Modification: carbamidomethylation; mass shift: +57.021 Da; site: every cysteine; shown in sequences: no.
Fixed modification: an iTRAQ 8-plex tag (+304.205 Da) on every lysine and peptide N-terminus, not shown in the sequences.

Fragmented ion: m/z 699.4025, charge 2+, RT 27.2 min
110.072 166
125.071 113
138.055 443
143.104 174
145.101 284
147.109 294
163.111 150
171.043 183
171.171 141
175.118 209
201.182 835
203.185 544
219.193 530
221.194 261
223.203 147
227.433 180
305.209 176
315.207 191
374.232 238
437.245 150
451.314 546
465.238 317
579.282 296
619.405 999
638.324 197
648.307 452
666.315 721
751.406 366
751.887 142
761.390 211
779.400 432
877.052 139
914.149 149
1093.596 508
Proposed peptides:
1. CNSLPAK (prob. 90%)
Mods: only the fixed ones
Error: -3.8 ppm
Intensity explained: 45%
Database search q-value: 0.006
Stretches of unproven order: P5-A6
Fragment annotation: whole tag = 305.209 | a1 = 437.245 | y1 = 451.314 | b1 = 465.238 | b2 = 579.282 | y3 = 619.405 | a3 = 638.324 | b3-H2O = 648.307 | b3 = 666.315 | a4 = 751.406 | b4-H2O = 761.390 | b4 = 779.400

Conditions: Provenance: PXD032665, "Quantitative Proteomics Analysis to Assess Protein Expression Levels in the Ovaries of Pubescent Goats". organism=Capra hircus. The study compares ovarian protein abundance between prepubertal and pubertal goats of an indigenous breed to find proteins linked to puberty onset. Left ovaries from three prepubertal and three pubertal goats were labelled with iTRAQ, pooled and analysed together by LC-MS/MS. For digestion, trypsin was used. The instrument used was Q Exactive HF.